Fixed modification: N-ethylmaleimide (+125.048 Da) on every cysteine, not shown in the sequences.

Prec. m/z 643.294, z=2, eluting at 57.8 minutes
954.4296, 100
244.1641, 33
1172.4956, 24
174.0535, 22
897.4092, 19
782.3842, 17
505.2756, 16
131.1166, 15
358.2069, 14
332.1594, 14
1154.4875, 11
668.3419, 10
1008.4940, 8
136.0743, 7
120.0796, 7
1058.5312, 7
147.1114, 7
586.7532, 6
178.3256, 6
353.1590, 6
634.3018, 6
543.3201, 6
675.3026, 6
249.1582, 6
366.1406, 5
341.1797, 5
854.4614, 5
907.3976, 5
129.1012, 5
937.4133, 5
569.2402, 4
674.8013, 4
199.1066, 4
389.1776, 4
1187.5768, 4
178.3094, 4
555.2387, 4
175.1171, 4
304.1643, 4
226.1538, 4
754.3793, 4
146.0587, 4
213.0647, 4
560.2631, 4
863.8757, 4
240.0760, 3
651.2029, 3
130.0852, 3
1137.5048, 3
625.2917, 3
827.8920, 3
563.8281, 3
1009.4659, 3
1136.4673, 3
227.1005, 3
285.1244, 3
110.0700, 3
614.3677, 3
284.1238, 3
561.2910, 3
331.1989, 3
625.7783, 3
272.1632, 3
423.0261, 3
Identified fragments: [(120.08, "Imm-F"), (129.10, "y1-H2O"), (130.09, "y1-NH3"), (136.07, "Imm-Y"), (147.11, "y1"), (226.15, "y2-H2O"), (244.16, "y2"), (304.16, "a2"), (332.16, "b2"), (341.18, "y3-NH3"), (358.21, "y3"), (389.18, "b3"), (505.28, "y4"), (586.75, "y9++"), (668.34, "y5"), (782.38, "y6"), (897.41, "y7"), (937.41, "y8-NH3"), (954.43, "y8"), (1154.49, "y9-H2O"), (1172.50, "y9")]
Peptide call: LW[Dioxidation]GDNYFNPK - 90%
Molecular formula: C60H80N14O18
Theoretical neutral mass: 1284.5775 Da
Explained intensity: 61%
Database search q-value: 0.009
Measured neutral mass: 1284.573 Da
Order taken from the database: none

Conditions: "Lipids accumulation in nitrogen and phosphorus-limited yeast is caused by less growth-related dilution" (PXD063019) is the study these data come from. The study covers Yarrowia lipolytica and Rhodotorula toruloides. Experimental condition: strain: IFO0880; material: cells; method: label-free data-dependent acquisition, Orbitrap Fusion Lumos. Cleavage enzyme: trypsin. The experiment used HCD for fragmentation.